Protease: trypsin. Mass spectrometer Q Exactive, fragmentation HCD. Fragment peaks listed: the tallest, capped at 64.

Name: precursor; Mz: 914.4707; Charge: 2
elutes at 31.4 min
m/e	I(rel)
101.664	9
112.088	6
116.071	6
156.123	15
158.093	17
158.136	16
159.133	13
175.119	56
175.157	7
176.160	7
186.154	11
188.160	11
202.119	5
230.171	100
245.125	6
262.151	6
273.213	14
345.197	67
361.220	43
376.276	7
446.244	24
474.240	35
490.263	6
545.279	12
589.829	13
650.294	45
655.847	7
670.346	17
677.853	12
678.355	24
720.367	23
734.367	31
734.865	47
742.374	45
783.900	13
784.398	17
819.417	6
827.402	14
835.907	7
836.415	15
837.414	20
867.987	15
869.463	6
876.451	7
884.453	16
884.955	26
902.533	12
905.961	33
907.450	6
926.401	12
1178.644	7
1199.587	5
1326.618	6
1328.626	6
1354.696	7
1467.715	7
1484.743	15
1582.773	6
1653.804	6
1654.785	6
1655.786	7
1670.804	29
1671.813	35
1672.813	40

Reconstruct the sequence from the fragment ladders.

The precursor at m/z 914.4707 with charge 2+ has a neutral mass of 1826.927 Da.

The y ladder begins at 19.018 (water plus a proton) and is read from the C-terminus:
y1 175.119: +156.101 = R
y2 262.151: +87.032 = S
y3 361.220: +99.069 = V
y4 490.263: +129.043 = E
y5 650.294: +160.031 = C(+57.02)
y7 926.401: +276.107 = a gap consistent with E + F
y9 1354.696: +428.295 = a gap consistent with A + K(+229.16)
Subtracting the last y ion from MH+: 473.24 = a gap consistent with D + E, or M(+15.99) + P, after taking off the terminal +229.16

b ladder as read from the N-terminus, with a proton (1.007) as the base:
b1 345.197: +344.190 = D with the terminal +229.16
b2 474.240: +129.043 = E
b3 545.279: +71.039 = A
b4 902.533: +357.254 = K(+229.16)
b6 1178.644: +276.111 = a gap consistent with E + F
b8 1467.715: +289.071 = a gap consistent with C(+57.02) + E
b? 1653.804: +186.089 = a gap consistent with W, or S + V
MH+ less water exceeds the last b ion by 156.12, corresponding to R

That gives (+229.16)-DEAK(+229.16)(276.111 Da)C(+57.02)EVSR; these steps do not settle the rest.

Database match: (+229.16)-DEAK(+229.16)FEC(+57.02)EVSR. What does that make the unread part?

276.111 = FE (calculated 276.111)
Whole peptide: calculated 1826.924 Da, measured 1826.927.

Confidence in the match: 0.99
Fragment ions: 112.09: imm(R-NH3), 158.09: y(1)-NH3, 175.12: y(1), 230.17: intact tag, 245.13: y(2)-NH3, 262.15: y(2), 345.20: b(1), 361.22: y(3), 446.24: a(2), 474.24: b(2), 490.26: y(4), 545.28: b(3), 589.83: b(6) 2+, 650.29: y(5), 677.85: y(9) 2+, 734.37: b(8) 2+, 734.87: b(8) 2+ M+1, 742.37: y(10) 2+, 783.90: b(9) 2+, 784.40: b(9) 2+ M+1, 827.40: b(10) 2+, 902.53: b(4), 905.96: p-NH3 2+, 926.40: y(7), 1178.64: b(6), 1354.70: y(9), 1467.72: b(8), 1653.80: b(10)